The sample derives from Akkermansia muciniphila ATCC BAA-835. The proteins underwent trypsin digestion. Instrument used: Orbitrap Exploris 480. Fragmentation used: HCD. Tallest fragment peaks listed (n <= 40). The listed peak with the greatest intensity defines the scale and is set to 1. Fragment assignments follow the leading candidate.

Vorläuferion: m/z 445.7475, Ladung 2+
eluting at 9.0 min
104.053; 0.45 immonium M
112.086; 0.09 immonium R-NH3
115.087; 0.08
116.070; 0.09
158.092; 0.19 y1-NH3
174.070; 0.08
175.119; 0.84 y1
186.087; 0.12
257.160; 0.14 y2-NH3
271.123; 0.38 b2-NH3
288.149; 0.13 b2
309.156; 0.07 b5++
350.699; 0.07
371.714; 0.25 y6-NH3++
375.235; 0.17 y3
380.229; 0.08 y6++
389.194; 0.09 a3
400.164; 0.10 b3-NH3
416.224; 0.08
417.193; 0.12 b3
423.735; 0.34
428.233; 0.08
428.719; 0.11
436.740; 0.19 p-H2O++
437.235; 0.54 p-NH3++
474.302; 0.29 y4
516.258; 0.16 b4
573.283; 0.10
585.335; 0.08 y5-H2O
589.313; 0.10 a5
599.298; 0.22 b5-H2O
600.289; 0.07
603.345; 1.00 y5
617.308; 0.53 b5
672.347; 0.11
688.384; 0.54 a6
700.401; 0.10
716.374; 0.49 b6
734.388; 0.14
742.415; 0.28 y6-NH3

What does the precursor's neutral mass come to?
The expression (m/z − 1.00728) × 2 evaluates to 889.480 Da.

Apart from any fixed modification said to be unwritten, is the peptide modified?
Nope.

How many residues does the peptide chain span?
A total of 7 residues.

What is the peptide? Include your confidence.
MREVTVR
Confidence in the match: 99%
Runners-up: none

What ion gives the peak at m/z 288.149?
mz=288.149; ion=b2; description=the first 2 residues (MR), charge 1+

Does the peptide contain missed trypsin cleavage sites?
The chain stayed uncut after R2, which makes 1.